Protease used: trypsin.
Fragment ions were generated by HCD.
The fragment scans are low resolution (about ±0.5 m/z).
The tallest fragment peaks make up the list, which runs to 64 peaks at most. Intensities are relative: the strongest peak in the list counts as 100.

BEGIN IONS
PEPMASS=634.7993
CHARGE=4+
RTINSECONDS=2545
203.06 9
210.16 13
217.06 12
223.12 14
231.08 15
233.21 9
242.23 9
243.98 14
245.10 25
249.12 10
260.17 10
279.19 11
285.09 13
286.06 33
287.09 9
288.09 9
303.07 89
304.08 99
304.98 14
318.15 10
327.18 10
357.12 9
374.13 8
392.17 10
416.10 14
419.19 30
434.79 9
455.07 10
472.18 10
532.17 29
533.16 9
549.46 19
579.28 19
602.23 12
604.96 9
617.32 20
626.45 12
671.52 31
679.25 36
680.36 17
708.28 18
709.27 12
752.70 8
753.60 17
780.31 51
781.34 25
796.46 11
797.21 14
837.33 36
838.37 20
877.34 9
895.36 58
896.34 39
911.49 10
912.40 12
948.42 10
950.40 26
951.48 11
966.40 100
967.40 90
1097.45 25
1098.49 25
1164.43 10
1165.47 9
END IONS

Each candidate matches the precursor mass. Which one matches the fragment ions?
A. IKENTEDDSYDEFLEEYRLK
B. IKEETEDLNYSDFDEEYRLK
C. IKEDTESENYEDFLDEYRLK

Answer: A
b and y ion matches: 15 for A, 11 for B and 8 for C.

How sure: 99%
Peaks accounted for:
837.33,y(6)
671.52,y(10)^2
419.19,y(6)^2
950.40,y(7)
1097.45,y(8)
838.37,y(6) isotope
579.28,y(4)
708.28,y(5)
416.10,y(3)
796.46,y(12)^2
951.48,y(7) isotope
911.49,y(14)^2
260.17,y(2)
752.70,y(11)^2